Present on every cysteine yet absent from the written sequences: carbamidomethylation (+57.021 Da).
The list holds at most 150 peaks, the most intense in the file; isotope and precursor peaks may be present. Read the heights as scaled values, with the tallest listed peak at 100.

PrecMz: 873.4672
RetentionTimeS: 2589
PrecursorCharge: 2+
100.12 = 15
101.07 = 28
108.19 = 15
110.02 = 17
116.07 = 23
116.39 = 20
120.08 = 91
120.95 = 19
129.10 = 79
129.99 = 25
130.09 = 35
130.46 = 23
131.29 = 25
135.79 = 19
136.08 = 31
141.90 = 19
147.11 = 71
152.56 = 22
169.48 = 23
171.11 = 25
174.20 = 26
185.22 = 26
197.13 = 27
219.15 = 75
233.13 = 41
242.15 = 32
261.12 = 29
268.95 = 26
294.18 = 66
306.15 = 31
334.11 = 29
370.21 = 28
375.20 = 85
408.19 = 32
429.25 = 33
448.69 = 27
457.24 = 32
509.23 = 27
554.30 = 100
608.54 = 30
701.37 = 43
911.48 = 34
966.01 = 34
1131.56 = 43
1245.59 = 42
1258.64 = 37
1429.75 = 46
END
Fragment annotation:
554.30: y4
120.08: F immonium
375.20: b3
129.10: y1-H2O
219.15: a2
147.11: y1
294.18: y2
701.37: y5
1258.64: y10
130.09: y1-NH3
457.24: y3
408.19: int. FPY
136.08: Y immonium
101.07: Q immonium
Assignment: FVQLKDNVTFPYFK (confident)
Modifications: none | Monoisotopic mass: 1744.9188 Da | Matched intensity: 47% | Bonds covered: 7 of 13

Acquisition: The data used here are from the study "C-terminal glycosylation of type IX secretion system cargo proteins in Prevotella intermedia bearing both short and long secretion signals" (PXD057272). The sample analysed here came from Prevotella intermedia ATCC 25611 = DSM 20706. Conditions of this sample: strain: ATCC 25611; medium: brain-heart infusion and tryptic soy broth with hemin, vitamin K and cysteine; time: 24 h growth. For digestion, trypsin was used. What were the spectra measured on? Orbitrap Fusion Lumos.